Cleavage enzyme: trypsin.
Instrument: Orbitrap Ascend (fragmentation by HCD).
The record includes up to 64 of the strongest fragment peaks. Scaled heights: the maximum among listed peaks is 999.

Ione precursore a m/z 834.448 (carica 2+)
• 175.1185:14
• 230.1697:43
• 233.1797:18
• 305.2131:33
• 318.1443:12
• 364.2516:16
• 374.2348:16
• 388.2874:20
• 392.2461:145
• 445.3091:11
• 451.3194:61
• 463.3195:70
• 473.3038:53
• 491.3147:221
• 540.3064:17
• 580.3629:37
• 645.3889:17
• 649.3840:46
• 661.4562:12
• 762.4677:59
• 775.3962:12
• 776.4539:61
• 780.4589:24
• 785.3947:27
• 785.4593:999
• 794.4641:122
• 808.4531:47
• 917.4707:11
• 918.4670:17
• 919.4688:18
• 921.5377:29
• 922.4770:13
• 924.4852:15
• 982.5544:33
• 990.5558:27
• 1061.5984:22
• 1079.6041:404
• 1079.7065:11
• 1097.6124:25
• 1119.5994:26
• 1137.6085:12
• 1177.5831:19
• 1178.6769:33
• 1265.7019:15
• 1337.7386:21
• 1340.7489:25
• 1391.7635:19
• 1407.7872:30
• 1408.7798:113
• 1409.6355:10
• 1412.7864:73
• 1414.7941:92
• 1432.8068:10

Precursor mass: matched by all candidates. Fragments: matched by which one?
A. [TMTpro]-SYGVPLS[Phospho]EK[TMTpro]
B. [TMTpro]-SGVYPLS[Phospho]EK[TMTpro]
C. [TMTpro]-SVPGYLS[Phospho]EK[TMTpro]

C. Matched b and y ion counts: 5 for A, 5 for B and 8 for C.

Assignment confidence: 99%
Assignments: 451.3194 -> y1 | 580.3629 -> y2 | 1177.5831 -> y7 | 392.2461 -> b1 | 491.3147 -> b2 | 645.3889 -> b4 | 808.4531 -> b5 | 921.5377 -> b6 | 649.3840 -> y3-98 | 762.4677 -> y4-98 | 982.5544 -> y6-98 | 1079.6041 -> y7-98 | 540.3064 -> y7-98^2 | 1178.6769 -> y8-98 | 473.3038 -> b2-18 | 990.5558 -> b7-98 | 1119.5994 -> b8-98 | 364.2516 -> a1 | 463.3195 -> a2 | 780.4589 -> a5 | 785.4593 -> p-98^2 | 318.1443 -> int. PGY | 305.2131 -> cleaved tag